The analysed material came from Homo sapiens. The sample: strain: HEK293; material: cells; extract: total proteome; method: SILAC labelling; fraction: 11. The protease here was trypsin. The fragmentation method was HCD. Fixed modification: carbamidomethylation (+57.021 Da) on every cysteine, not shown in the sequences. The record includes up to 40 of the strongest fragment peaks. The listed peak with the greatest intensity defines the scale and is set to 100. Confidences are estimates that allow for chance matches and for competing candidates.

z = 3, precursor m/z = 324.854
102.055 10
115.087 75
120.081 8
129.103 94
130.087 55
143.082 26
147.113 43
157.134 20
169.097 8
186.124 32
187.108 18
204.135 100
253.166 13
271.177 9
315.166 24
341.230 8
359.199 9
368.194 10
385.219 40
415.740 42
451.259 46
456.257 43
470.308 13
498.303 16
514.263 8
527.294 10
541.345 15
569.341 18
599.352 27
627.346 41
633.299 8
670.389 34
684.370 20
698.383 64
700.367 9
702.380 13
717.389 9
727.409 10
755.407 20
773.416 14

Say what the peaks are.
y2 (204.135), y1-18 (129.103), a2 (115.087), y1-17 (130.087), y8^2 (451.259), internal AIRD (456.257), y1 (147.113), y7^2 (415.740), internal IRD (385.219), y2-18 (186.124), b2 (143.082), y3-18 (315.166), y2-17 (187.108), internal IRDI (498.303), imm E (102.055), b5 (527.294), y6 (717.389), y6-17 (700.367), y6^2 (359.199), internal RDIE (514.263), internal AIR (341.230)

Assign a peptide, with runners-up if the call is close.
AAIRDIEGK
Chance of being right: 0.99

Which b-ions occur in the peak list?
b2 and b5.

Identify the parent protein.
Structural maintenance of chromosomes protein 4 (SMC4, Q9NTJ3), residues 539 to 547.

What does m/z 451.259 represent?
For m/z 451.259, the assignment is y8^2: the last 8 residues (AIRDIEGK), charge 2+.